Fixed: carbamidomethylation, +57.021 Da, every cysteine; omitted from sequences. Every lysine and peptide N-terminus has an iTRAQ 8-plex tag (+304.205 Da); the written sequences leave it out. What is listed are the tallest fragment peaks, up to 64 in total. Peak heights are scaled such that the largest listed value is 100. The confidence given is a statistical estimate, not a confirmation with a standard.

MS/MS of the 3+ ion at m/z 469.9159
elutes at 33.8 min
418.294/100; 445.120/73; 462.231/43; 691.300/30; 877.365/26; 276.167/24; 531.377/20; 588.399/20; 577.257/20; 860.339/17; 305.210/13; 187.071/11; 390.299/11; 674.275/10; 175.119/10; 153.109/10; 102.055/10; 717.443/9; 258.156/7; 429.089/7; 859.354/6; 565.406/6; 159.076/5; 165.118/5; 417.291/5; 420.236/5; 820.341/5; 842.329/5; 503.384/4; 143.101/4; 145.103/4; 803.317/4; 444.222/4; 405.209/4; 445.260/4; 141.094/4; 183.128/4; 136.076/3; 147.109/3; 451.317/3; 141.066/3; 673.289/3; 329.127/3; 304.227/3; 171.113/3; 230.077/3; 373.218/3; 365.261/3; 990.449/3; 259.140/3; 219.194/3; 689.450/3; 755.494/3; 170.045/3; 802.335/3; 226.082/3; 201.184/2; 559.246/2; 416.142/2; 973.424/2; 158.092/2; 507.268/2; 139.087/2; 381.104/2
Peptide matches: {"LLGENDGETR": "very high"}
PTMs: only the fixed ones; Calculated monoisotopic mass: 1406.7308 Da; Cleavages seen: 9 of 9; Source protein: E3 ubiquitin-protein ligase HERC2 (Herc2, A0A0G2JUC9); Neutral mass: 1406.726 Da; Residues whose order the peaks leave open: none
Marked peaks: 418.294 b(1), 462.231 y(4), 691.300 y(6), 877.365 y(8), 276.167 y(2), 531.377 b(2), 588.399 b(3), 577.257 y(5), 860.339 y(8)-NH3, 305.210 cleaved tag, 187.071 GE internal, 390.299 a(1), 674.275 y(6)-NH3, 175.119 y(1), 102.055 imm(E), 717.443 b(4), 258.156 y(2)-H2O, 859.354 y(8)-H2O, 159.076 GE-CO internal, 820.341 y(7), 503.384 a(2), 803.317 y(7)-NH3, 444.222 y(4)-H2O, 405.209 y(3), 673.289 y(6)-H2O, 171.113 LG internal, 230.077 ND internal, 990.449 y(9), 259.140 y(2)-NH3, 689.450 a(4), 802.335 y(7)-H2O, 559.246 y(5)-H2O, 416.142 GEND internal, 973.424 y(9)-NH3, 158.092 y(1)-NH3

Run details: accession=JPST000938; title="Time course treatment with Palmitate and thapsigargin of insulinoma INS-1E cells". The sample material stems from Rattus rattus. Rat INS-1E insulinoma cells were treated with palmitate or thapsigargin over a time course (0, 4, 16, 24 h) in biological duplicate, each set labelled with iTRAQ 8-plex. The study maps the beta-cell proteome response to lipotoxicity and ER stress. Experimental condition: material: INS-1E insulinoma cells; strain: INS-1E. The proteins underwent trypsin digestion. Instrument and fragmentation method: LTQ Orbitrap Velos, HCD.